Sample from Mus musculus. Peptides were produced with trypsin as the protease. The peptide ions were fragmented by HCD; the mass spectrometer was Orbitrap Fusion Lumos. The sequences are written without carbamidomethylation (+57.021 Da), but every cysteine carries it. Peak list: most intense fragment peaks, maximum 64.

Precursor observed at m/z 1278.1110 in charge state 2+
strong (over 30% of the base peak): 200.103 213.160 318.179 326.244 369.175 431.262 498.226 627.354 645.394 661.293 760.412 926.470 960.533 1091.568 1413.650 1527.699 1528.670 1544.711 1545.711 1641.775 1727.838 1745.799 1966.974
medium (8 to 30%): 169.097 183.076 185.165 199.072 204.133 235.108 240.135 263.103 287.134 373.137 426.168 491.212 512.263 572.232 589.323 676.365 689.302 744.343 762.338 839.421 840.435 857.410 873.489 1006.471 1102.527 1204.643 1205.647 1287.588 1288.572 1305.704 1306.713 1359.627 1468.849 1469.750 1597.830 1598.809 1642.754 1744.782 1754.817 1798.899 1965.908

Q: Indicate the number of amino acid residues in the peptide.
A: Peptide length = 24 residues.

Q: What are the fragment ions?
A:
m/z 204.133: y2
m/z 318.179: y3
m/z 431.262: y4
m/z 645.394: y6
m/z 760.412: y7
m/z 873.489: y8
m/z 960.533: y9
m/z 1091.568: y10
m/z 1204.643: y11
m/z 1305.704: y12
m/z 1597.830: y14
m/z 200.103: b2
m/z 287.134: b3
m/z 926.470: y17-17^2
m/z 183.076: b2-17
m/z 572.232: b6-18
m/z 240.135: int PAA
m/z 369.175: int EPAA
m/z 1205.647: y11 13C
m/z 1306.713: y12 13C

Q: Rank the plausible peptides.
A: AQSSSEPAAEEYTLMSIDTIINGK (0.99)
Likely interfering peptide: VLILGSGGLSIGQAGEFDYSGSQAVK, 2+, precursor 1277.16. Ions: b2 213.160, b3 326.244, y7 676.365, y8 839.421, y12 1287.588